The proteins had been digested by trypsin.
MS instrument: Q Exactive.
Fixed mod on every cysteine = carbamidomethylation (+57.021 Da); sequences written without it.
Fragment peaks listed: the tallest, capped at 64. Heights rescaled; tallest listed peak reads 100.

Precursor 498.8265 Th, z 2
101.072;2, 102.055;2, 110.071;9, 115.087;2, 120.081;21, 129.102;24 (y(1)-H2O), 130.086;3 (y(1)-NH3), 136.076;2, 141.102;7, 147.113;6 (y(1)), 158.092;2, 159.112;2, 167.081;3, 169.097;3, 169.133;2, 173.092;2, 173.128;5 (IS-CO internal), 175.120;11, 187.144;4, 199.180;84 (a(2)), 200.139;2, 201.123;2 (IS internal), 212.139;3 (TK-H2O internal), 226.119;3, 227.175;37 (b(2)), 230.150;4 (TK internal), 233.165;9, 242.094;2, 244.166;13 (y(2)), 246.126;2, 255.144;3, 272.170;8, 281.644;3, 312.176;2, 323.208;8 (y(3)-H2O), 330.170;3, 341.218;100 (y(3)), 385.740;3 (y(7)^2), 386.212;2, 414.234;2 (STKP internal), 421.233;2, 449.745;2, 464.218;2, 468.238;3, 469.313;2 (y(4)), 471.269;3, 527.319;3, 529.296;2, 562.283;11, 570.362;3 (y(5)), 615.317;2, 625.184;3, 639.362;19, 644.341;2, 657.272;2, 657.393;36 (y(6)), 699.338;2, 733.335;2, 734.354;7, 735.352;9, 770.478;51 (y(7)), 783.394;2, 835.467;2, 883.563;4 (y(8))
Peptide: IIISTKPPK
Match confidence: 0.75
Other candidates: ILISTKPPK (0.20)